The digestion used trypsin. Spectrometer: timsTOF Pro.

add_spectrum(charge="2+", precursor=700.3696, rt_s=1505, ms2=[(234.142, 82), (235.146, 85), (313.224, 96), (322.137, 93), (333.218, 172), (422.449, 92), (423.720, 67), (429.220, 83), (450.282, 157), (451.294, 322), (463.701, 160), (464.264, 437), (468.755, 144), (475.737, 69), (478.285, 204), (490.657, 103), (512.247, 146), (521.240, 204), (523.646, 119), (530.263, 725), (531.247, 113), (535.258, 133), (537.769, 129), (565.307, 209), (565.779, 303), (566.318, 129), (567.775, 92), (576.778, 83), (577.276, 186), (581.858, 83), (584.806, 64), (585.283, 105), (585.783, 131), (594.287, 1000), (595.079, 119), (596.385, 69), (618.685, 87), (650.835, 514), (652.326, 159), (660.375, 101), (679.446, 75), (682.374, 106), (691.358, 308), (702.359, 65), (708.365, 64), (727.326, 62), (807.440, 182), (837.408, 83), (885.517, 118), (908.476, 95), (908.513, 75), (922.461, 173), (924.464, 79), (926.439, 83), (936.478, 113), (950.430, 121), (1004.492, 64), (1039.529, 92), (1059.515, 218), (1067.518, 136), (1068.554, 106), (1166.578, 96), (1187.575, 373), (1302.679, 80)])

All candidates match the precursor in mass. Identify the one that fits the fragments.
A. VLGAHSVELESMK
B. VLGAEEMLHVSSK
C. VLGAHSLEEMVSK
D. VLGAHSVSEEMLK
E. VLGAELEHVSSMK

C.

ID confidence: confident
Fragment matches:
| m/z | ion |
|---|---|
| 234.142 | y2 |
| 333.218 | y3 |
| 922.461 | y8 |
| 1059.515 | y9 |
| 530.263 | y9(2+) |
| 565.779 | y10(2+) |
| 1187.575 | y11 |
| 594.287 | y11(2+) |
| 650.835 | y12(2+) |
| 478.285 | b5 |
| 565.307 | b6 |
| 807.440 | b8 |
| 936.478 | b9 |
| 1067.518 | b10 |
| 1166.578 | b11 |
| 585.283 | y11-18(2+) |
| 585.783 | y11-17(2+) |
| 660.375 | b7-18 |
| 450.282 | a5 |
| 1039.529 | a10 |
| 691.358 | precursor-18(2+) |